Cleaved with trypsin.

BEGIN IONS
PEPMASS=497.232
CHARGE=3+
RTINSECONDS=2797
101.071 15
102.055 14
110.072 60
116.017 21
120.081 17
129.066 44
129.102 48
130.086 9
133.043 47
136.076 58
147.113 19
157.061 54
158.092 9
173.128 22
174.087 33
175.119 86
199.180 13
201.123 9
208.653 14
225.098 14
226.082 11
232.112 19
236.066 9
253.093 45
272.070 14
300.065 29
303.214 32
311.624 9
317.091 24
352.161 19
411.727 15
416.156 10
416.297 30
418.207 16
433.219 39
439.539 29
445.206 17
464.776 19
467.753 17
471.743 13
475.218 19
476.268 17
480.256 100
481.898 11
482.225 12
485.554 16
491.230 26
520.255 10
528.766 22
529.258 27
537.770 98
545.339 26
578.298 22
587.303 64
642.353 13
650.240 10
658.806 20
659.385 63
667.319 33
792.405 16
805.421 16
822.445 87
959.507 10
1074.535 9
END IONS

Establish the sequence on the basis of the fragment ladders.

The neutral mass calculated from the precursor m/z 497.232 and charge 3+ is 1488.674 Da.

The y series is read from the C-terminus and starts from water plus a proton (19.018):
y1 175.119: +156.101 = R
y2 303.214: +128.095 = K
y3 416.297: +113.083 = L/I
y4 545.339: +129.042 = E
y5 659.385: +114.046 = N
y6 822.445: +163.060 = Y
y7 959.507: +137.062 = H
y8 1074.535: +115.028 = D
The whole peptide (MH+) lies 415.15 above the last y ion, matching residues not identified by this step

With a proton (1.007) as the starting point, the b ladder from the N-terminus reads:
b1 157.061: +156.054 = Q with the terminal +27.99
b2 317.091: +160.030 = C(+57.02)
b3 416.156: +99.065 = V

The peptide that matches is [Formyl]-QC[Carbamidomethyl]VDHYNEIKR, with a calculated mass of 1488.678 Da. The ladders do not distinguish L from I.

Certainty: 0.90
Labelled peaks: y1+ = 175.119, y2+ = 303.214, y3+ = 416.297, y3++ = 208.653, y4+ = 545.339, y5+ = 659.385, y6+ = 822.445, y6++ = 411.727, y7+ = 959.507, y7++ = 480.256, y8+ = 1074.535, y8++ = 537.770, y9++ = 587.303, y10++ = 667.319, b1+ = 157.061, b2+ = 317.091, b3+ = 416.156, y1-NH3+ = 158.092, y5-NH3+ = 642.353, y6-NH3+ = 805.421, y7-NH3++ = 471.743, y8-H2O++ = 528.766, y8-NH3++ = 529.258, y9-H2O++ = 578.298, y10-NH3++ = 658.806, b2-NH3+ = 300.065, b5-H2O+ = 650.240, a1+ = 129.066, prec-H2O+++ = 491.230, int DH-CO = 225.098, int DH = 253.093, int VDH = 352.161, imm(Q) = 101.071, imm(E) = 102.055, imm(H) = 110.072, imm(C(cam)) = 133.043, imm(Y) = 136.076